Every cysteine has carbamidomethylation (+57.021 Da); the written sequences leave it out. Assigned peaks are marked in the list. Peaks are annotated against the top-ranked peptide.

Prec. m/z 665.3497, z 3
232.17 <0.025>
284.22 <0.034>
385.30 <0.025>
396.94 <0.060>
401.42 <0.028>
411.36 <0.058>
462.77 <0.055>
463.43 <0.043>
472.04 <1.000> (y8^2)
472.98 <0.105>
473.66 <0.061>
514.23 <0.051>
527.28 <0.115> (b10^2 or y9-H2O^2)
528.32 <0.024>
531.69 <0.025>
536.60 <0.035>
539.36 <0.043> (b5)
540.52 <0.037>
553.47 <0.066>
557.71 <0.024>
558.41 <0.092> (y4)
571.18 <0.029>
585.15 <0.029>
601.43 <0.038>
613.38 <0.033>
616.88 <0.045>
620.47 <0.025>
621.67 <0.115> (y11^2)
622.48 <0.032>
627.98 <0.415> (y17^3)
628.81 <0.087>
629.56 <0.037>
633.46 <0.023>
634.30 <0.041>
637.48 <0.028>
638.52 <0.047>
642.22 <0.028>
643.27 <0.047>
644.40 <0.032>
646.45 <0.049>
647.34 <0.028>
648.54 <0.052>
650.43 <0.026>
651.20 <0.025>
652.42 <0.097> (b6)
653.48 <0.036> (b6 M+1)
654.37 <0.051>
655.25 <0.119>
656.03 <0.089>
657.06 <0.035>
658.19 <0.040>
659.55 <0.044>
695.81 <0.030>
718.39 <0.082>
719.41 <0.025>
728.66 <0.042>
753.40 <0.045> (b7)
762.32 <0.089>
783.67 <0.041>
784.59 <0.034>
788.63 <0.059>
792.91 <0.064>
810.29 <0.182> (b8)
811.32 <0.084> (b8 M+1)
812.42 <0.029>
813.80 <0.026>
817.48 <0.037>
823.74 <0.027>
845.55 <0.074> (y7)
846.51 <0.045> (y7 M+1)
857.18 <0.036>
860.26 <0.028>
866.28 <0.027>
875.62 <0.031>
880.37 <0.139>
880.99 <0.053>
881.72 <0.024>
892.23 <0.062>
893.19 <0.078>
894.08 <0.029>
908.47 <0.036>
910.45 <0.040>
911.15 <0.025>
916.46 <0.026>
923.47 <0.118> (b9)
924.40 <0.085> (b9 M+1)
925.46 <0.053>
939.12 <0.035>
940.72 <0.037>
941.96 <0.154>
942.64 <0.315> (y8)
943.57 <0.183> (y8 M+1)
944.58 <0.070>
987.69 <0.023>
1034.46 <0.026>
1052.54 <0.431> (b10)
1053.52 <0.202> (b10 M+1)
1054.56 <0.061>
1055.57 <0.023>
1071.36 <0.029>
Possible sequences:
- IPAEQITGLEPGETFVHR 99%
Molecular formula: C89H140N24O28
Calculated mass: 1993.0269 Da
Mass error: +0.2 ppm
Explained intensity: 50%
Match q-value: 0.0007
Source protein: Carbonic anhydrase (LEL_05262, A0A168HXQ0)
Precursor neutral mass: 1993.027 Da
Residues whose order the peaks leave open: P2-Q5, G12-T14, F15-R18

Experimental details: Proteolysis was carried out with trypsin. MS instrument: LTQ Orbitrap. Fragment tolerance: 0.5 m/z.